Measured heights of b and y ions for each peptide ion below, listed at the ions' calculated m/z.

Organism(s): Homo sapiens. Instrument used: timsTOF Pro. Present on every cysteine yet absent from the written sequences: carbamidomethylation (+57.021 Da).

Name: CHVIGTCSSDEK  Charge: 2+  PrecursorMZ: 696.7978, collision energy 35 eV
{298.097, 18} <b2>, {397.165, 100} <b3>, {478.214, 32} <y4>, {510.249, 32} <b4>, {725.277, 18} <y6>, {883.346, 55} <y8>,
{996.430, 31} <y9>, {1095.499, 75} <y10>

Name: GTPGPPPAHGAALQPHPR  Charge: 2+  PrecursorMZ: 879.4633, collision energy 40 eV
{313.151, 93} <b4>, {506.283, 95} <y4>, {818.463, 17} <y7>, {869.426, 100} <b10>, {889.500, 87} <y8>, {1011.501, 18} <b12>,
{1083.581, 42} <y10>, {1251.671, 17} <y12>, {1445.776, 20} <y14>

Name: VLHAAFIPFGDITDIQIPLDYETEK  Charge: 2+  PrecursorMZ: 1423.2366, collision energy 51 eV
{377.203, 21} <y3>, {421.256, 46} <b4>, {492.293, 49} <b5>, {639.361, 48} <b6>, {669.309, 41} <y5>, {752.445, 100} <b7>,
{994.473, 37} <y8>, {1053.588, 19} <b10>, {1107.557, 13} <y9>

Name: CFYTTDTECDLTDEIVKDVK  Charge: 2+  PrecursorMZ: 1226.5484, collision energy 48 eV
{246.181, 61} <y2>, {308.106, 31} <b2>, {471.170, 100} <b3>, {489.303, 66} <y4>, {572.217, 42} <b4>, {588.372, 12} <y5>,
{673.265, 12} <b5>, {701.456, 12} <y6>, {788.292, 73} <b6>, {830.498, 35} <y7>, {889.340, 53} <b7>, {945.525, 44} <y8>,
{1018.382, 10} <b8>, {1046.573, 36} <y9>, {1159.657, 11} <y10>

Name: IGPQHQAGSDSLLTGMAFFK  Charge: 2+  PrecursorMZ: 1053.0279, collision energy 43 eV
{294.181, 14} <y2>, {441.250, 43} <y3>, {512.287, 100} <y4>, {533.283, 13} <b5>, {661.342, 28} <b6>, {801.396, 31} <y7>,
{991.459, 13} <b10>, {1191.575, 13} <b12>, {1304.659, 12} <b13>

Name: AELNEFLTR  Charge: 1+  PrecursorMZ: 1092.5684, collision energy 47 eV
{389.251, 56} <y3>, {428.214, 100} <b4>, {536.319, 63} <y4>, {704.325, 63} <b6>, {817.409, 54} <b7>, {892.489, 90} <y7>

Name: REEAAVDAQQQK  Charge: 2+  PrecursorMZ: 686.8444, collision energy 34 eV
{275.171, 10} <y2>, {286.151, 5} <b2>, {403.230, 24} <y3>, {415.194, 21} <b3>, {486.231, 23} <b4>, {531.289, 14} <y4>,
{557.268, 35} <b5>, {602.326, 51} <y5>, {656.336, 72} <b6>, {717.353, 26} <y6>, {771.363, 100} <b7>, {816.421, 9} <y7>,
{842.400, 45} <b8>, {887.458, 4} <y8>, {958.495, 10} <y9>, {970.459, 46} <b9>, {1087.538, 3} <y10>, {1098.517, 38} <b10>,
{1216.580, 6} <y11>, {1226.576, 7} <b11>

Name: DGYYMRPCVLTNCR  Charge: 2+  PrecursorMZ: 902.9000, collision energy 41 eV
{335.150, 18} <y2>, {336.119, 54} <b3>, {449.193, 100} <y3>, {499.182, 62} <b4>, {786.324, 36} <b6>, {922.423, 43} <y7>,
{1019.476, 16} <y8>

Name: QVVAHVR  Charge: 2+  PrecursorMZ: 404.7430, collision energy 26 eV
{175.119, 10} <y1>, {274.187, 54} <y2>, {411.246, 100} <y3>, {482.283, 75} <y4>, {581.352, 89} <y5>, {634.367, 11} <b6>,
{680.420, 38} <y6>

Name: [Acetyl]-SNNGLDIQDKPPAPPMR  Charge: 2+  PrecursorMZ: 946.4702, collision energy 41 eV
{358.136, 51} <b3>, {403.212, 82} <y3>, {415.157, 80} <b4>, {500.265, 100} <y4>, {528.241, 52} <b5>, {571.302, 83} <y5>,
{643.268, 72} <b6>, {668.355, 52} <y6>, {756.352, 38} <b7>, {765.408, 89} <y7>, {893.503, 37} <y8>, {999.438, 35} <b9>,
{1008.530, 17} <y9>, {1136.588, 43} <y10>, {1534.805, 68} <y14>

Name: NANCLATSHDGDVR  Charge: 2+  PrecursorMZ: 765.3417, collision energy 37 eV
{186.087, 14} <b2>, {274.187, 79} <y2>, {446.236, 40} <y4>, {460.161, 41} <b4>, {561.263, 49} <y5>, {573.245, 74} <b5>,
{698.322, 15} <y6>, {785.354, 73} <y7>, {886.401, 18} <y8>, {957.438, 27} <y9>, {969.421, 18} <b9>, {1070.522, 100} <y10>,
{1084.448, 77} <b10>, {1230.553, 14} <y11>

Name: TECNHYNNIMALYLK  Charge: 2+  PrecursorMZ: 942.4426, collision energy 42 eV
{260.197, 62} <y2>, {391.128, 28} <b3>, {423.260, 97} <y3>, {505.171, 50} <b4>, {536.344, 67} <y4>, {607.381, 100} <y5>,
{642.230, 52} <b5>, {738.422, 55} <y6>, {805.293, 18} <b6>, {919.336, 21} <b7>, {965.549, 41} <y8>, {1033.379, 38} <b8>,
{1079.592, 34} <y9>, {1146.463, 66} <b9>, {1242.655, 32} <y10>, {1348.541, 9} <b11>, {1461.625, 34} <b12>

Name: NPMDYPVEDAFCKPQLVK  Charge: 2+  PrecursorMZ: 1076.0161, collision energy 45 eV
{343.143, 28} <b3>, {359.265, 61} <y3>, {458.170, 100} <b4>, {487.324, 39} <y4>, {584.377, 84} <y5>, {621.234, 100} <b5>,
{712.472, 53} <y6>, {718.286, 14} <b6>, {872.502, 66} <y7>, {946.398, 35} <b8>, {1019.571, 14} <y8>, {1061.424, 80} <b9>,
{1205.635, 51} <y10>

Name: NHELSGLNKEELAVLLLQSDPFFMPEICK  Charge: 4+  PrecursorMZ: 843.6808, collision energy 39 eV
{252.109, 47} <b2>, {307.143, 30} <y2>, {381.152, 42} <b3>, {389.185, 16} <y6^2>, {420.228, 36} <y3>, {494.236, 27} <b4>,
{536.254, 27} <y8^2>, {549.270, 9} <y4>, {561.781, 24} <b10^2>, {581.268, 20} <b5>, {584.780, 100} <y9^2>, {626.302, 32} <b11^2>,
{638.289, 10} <b6>, {646.323, 85} <y5>, {682.844, 19} <b12^2>, {685.810, 26} <y11^2>, {718.362, 55} <b13^2>, {749.839, 14} <y12^2>,
{751.373, 27} <b7>, {767.897, 69} <b14^2>, {777.363, 40} <y6>, {806.381, 20} <y13^2>, {824.439, 27} <b15^2>, {865.416, 4} <b8>,
{880.981, 23} <b16^2>, {924.432, 27} <y7>, {937.523, 16} <b17^2>, {993.511, 10} <b9>, {1001.552, 25} <b18^2>, {1071.500, 4} <y8>,
{1102.582, 17} <b20^2>, {1168.553, 18} <y9>, {1283.580, 11} <y10>, {1364.680, 16} <b12>, {1370.612, 17} <y11>, {1611.755, 14} <y13>